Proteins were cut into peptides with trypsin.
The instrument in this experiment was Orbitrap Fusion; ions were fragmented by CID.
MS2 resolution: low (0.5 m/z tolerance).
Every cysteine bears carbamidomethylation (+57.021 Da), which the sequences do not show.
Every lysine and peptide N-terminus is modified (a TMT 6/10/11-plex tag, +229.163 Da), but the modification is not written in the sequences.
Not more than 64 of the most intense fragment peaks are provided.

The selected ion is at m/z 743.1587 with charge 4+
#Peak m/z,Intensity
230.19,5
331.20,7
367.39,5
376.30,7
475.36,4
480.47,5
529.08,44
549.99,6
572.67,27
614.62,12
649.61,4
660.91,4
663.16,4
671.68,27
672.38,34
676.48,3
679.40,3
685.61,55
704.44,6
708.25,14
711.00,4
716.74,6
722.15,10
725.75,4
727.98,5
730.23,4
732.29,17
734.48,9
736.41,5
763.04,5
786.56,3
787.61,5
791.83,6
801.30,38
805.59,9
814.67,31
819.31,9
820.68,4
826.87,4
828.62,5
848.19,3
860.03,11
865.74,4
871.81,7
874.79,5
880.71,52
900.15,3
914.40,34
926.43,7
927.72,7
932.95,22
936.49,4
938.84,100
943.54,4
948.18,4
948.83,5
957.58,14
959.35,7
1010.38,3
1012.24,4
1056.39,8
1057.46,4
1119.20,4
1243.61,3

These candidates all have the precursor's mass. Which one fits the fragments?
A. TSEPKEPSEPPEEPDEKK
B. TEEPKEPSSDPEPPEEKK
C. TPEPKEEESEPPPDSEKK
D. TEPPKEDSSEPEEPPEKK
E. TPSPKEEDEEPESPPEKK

The answer is TPSPKEEDEEPESPPEKK, option E. Matches among the b and y ions: 12 for A, 8 for B, 10 for C, 16 for D and 25 for E.

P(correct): 0.99
Annotation: 331.20 b1; 376.30 y1; 529.08 y5^2; 572.67 y6^2; 614.62 b7^2; 671.68 b8^2; 685.61 y8^2; 736.41 b9^2; 801.30 b10^2; 805.59 y10-H2O^2; 814.67 y10^2; 819.31 y15^3; 871.81 y11^2; 880.71 y17^3; 914.40 b12^2; 936.49 y12^2; 957.58 b13^2; 1056.39 y5; 1057.46 y5 M+1; 1119.20 b16^2